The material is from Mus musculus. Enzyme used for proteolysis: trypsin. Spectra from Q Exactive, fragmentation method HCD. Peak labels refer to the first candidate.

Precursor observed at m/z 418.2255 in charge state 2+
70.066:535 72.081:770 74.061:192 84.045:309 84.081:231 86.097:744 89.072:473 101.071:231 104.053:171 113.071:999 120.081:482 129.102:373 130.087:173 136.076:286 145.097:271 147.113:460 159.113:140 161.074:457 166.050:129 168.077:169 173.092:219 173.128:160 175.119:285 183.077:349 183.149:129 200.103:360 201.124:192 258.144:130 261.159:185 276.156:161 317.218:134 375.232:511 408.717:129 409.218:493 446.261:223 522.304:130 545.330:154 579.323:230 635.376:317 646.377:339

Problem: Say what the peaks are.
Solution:
mz,ion
84.05,Q-NH3 immonium
86.10,L/I immonium
101.07,a1
120.08,F immonium
168.08,b2-H2O
175.12,y1
375.23,y3
409.22,precursor-H2O++
522.30,y4
579.32,y5

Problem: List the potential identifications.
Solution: QGAGFSLR
Match confidence: 85%
Probably mixed in: GMTVEGLK, 2+, precursor 417.72. Ions: y1 147.11, y3 317.22, y4 446.26, y5 545.33, y6 646.38